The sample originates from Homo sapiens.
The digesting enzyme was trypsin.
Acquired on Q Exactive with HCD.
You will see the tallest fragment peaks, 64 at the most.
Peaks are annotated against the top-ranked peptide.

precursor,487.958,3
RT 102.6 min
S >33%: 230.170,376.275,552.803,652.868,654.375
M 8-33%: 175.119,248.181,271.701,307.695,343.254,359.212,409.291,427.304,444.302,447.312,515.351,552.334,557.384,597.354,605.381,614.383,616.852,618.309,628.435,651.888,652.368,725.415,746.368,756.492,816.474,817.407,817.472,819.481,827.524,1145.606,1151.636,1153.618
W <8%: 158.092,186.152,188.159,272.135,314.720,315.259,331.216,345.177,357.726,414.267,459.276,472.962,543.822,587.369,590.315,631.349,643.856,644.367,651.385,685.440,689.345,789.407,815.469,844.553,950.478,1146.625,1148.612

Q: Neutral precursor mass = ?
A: By the relation M = (m/z − 1.00728) × 3, M is 1460.852 Da.

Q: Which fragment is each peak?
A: y1 +K[+229.1629] = 376.275, y6 = 844.553, y8^2 +QM = 552.334, b1 +[+229.1629]-E = 359.212, b3 +QM = 618.309, b4 +A = 689.345, b5 +G = 746.368, b6 +A = 817.407, y2-NH3 = 515.351, y3-NH3 = 628.435, y3-NH3^2 = 314.720, y5-NH3 = 756.492, y6-NH3 = 827.524, y6-NH3^2 = 414.267, y8-NH3^2 = 543.822, a1 = 331.216, a2 = 459.276, a3 = 590.315, a6 = 789.407, tag ion = 230.170

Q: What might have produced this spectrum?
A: [+229.1629]-EQMAGALRK[+229.1629]
Assignment confidence: 0.99